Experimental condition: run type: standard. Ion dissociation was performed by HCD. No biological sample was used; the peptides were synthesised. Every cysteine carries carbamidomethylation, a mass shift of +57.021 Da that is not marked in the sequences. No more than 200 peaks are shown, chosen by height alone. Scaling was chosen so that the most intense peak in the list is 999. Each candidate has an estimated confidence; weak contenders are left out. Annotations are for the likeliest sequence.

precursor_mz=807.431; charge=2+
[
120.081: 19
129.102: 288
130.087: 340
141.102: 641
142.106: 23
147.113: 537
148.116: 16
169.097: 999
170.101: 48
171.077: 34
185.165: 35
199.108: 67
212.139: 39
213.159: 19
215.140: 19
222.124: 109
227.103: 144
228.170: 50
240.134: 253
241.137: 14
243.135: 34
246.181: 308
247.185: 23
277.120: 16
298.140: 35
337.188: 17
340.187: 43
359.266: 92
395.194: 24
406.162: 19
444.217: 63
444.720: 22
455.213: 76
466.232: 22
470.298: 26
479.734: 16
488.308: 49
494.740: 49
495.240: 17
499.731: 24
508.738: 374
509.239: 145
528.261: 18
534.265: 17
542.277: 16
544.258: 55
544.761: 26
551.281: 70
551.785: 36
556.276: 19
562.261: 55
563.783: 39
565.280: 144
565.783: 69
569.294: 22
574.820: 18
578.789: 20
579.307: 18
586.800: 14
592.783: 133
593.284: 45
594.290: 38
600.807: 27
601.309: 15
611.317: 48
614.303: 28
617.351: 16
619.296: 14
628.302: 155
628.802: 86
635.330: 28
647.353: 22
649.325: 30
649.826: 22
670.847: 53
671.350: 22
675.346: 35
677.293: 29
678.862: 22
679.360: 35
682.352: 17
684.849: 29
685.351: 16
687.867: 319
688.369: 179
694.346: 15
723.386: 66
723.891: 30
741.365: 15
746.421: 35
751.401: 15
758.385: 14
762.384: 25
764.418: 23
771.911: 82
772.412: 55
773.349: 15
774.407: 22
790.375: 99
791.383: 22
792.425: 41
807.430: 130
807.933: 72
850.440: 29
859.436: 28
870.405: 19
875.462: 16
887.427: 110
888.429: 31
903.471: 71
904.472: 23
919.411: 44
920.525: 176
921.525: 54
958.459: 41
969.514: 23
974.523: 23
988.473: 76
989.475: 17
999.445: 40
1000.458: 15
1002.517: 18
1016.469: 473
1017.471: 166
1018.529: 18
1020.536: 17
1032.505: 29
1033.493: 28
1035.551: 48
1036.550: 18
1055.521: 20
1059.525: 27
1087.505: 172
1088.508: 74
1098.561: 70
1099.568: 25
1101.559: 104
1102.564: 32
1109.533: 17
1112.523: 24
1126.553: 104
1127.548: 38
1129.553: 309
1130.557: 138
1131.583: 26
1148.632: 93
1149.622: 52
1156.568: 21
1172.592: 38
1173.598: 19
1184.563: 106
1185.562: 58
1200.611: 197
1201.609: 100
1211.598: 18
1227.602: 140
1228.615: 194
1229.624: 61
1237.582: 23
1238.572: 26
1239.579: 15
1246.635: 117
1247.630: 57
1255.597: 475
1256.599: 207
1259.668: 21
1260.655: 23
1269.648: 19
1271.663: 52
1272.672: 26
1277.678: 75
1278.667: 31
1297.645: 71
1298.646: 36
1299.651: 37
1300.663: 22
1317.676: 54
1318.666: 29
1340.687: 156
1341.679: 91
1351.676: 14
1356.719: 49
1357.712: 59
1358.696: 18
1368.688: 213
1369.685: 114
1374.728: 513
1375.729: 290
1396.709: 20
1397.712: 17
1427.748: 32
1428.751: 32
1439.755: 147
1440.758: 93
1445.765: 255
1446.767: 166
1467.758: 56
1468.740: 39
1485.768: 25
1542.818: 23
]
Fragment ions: b2 = 169.10, a2 = 141.10, y1 = 147.11, y11 = 1374.73, b11 = 1255.60, y1-NH3 = 130.09, y11^2 = 687.87, y2 = 246.18, y11 isotope = 1375.73, y1-H2O = 129.10, y12 = 1445.77, b3 = 240.13, b12 = 1368.69, b11 isotope = 1256.60, a11 isotope = 1228.62, y11^2 isotope = 688.37, y7 = 920.53, y12 isotope = 1446.77, a12 = 1340.69, b11^2 = 628.30, a13 = 1439.76, internal-PE = 227.10, a11 = 1227.60, precursor^2 = 807.43, b12 isotope = 1369.69, b3-H2O = 222.12, b10 = 1126.55, a13 isotope = 1440.76, y9 = 1148.63, y3 = 359.27, a12 isotope = 1341.68, b11^2 isotope = 628.80, y13^2 = 771.91, internal-PELD = 455.21, y10 = 1277.68, precursor^2 isotope = 807.93, a10 = 1098.56, internal-PE-CO = 199.11, y12^2 = 723.39, a11 2nd isotope = 1229.62, y11-NH3 = 1357.71, b13 = 1467.76, internal-RFEE = 562.26, y13^2 isotope = 772.41, y7 isotope = 921.53, y2-H2O = 228.17, y11-H2O = 1356.72, y4 = 488.31, b2 isotope = 170.10, y8 = 1035.55, internal-PELDR = 611.32, internal-PEL = 340.19, a3 = 212.14, b10^2 = 563.78, b10 isotope = 1127.55, y11-NH3^2 = 679.36, internal-APE = 298.14, internal-LV-CO = 185.17, internal-EL = 243.14, y12-H2O = 1427.75, y12-H2O isotope = 1428.75, y12^2 isotope = 723.89, b12^2 = 684.85, b8 = 850.44, b11-NH3 = 1238.57, y4-H2O = 470.30, a10 isotope = 1099.57, internal-PAPE = 395.19, y2 isotope = 247.19, y6 = 764.42, y10-NH3 = 1260.66, a2 isotope = 142.11, b11-H2O = 1237.58, y13 = 1542.82, y11-H2O^2 = 678.86, b5 = 466.23, y10-H2O = 1259.67, internal-FEE = 406.16, internal-LV = 213.16, imm(F) = 120.08, internal-EL-CO = 215.14, y9^2 = 574.82, y8 isotope = 1036.55, y8-NH3 = 1018.53, b10-NH3 = 1109.53, b4 = 337.19, y1 isotope = 148.12, internal-FE = 277.12, b12^2 isotope = 685.35, y5 = 617.35, b7 = 694.35, b11-NH3 isotope = 1239.58, b3 isotope = 241.14, b11-H2O^2 = 619.30, internal-PELDRF = 758.39
Leading candidate: APAPELDRFEELVK (secure, 99%)
Modifications: none | Explained intensity: 64% | Bonds covered: 13 of 13 | Residues the ladder does not order: none